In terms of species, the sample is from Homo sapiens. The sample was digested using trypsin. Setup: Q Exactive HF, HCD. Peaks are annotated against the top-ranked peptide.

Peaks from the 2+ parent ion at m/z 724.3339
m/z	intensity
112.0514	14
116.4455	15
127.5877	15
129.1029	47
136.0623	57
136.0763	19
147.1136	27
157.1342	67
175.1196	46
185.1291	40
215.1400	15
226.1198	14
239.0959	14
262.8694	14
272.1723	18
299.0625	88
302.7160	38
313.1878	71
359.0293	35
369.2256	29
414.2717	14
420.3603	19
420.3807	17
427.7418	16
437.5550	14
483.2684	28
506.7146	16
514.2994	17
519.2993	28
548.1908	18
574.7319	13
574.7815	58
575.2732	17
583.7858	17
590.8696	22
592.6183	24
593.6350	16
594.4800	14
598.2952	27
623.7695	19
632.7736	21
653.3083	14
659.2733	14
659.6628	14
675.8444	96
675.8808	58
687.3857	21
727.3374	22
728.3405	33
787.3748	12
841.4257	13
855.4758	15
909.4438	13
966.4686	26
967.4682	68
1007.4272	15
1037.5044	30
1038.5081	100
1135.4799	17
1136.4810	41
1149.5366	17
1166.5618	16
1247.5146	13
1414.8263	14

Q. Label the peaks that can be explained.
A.
| m/z | ion |
|---|---|
| 175.12 | y1+ +R |
| 272.17 | y2+ +P |
| 369.23 | y3+ +P |
| 483.27 | y5+ +GG |
| 598.30 | y6+ +D |
| 727.34 | y7+ +E |
| 1007.43 | y9+ +S(+79.97)L |
| 1135.48 | y11+ +AG |
| 185.13 | b2+ +AL |
| 313.19 | b3+ +Q |
| 909.44 | y9-H3PO4+ |
| 966.47 | y10-H3PO4+ |
| 1037.50 | y11-H3PO4+ |
| 157.13 | a2+ |

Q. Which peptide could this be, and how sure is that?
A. ALQAGS(+79.97)LEDGGPPR (almost certain, 99%)

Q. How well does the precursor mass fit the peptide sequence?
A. The calculated m/z is 724.3325, so the error is +1.9 ppm.

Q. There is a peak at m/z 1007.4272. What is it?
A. It is y9+ at m/z 1007.4272: the last 9 residues (SLEDGGPPR), charge 1+.

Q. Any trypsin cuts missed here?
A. Missed cleavages: none.

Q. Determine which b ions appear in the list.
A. b2 and b3.